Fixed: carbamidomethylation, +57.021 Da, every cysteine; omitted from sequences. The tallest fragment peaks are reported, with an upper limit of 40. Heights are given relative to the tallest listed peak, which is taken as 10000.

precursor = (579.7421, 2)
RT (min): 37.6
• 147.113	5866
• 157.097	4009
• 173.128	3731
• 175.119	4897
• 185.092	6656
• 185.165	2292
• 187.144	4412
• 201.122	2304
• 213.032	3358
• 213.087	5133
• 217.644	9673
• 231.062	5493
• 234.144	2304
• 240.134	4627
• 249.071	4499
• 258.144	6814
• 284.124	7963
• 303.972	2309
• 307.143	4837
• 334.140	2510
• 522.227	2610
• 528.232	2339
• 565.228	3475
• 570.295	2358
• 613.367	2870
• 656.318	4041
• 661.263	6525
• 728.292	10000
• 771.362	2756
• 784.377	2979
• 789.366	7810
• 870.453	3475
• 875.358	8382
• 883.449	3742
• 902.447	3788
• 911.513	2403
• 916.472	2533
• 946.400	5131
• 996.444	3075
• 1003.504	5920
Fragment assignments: {"y1+ +K": 147.113, "y2+ +C": 307.143, "y4+ +EE": 565.228, "y5+ +Y": 728.292, "y6+ +F": 875.358, "y7+ +A": 946.400, "y8++ +P": 522.227, "b2+ +DP": 213.087, "b3+ +A": 284.124, "a2+": 185.092}
Top hit: DPAFYEECK - 0.99
Chemical formula: C51H71N11O18S
Theoretical neutral mass: 1157.4699 Da
Precursor error: -0.2 ppm
Matched intensity: 33%
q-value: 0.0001
Source protein: COX assembly mitochondrial protein homolog (CMC1, Q3SZM6)
Protein's organism: Bos taurus
Observed mass: 1157.470 Da
Likely interfering peptide: GVTIKPTVDDD, charge 2, m/z 580.30; its peaks: b2+ 157.097, y2+ 249.071, b3+ 258.144, y6+ 661.263, y7+ 789.366, y8+ 902.447, b9+ 911.513

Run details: The sample material stems from Bos taurus. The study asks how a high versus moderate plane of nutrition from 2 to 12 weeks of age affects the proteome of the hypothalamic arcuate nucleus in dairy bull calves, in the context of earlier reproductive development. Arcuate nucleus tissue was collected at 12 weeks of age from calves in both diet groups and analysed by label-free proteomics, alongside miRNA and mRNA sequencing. Experimental condition: material: hypothalamic arcuate nucleus. Digestion was done with trypsin. MS instrument: Q Exactive HF | fragmentation: HCD.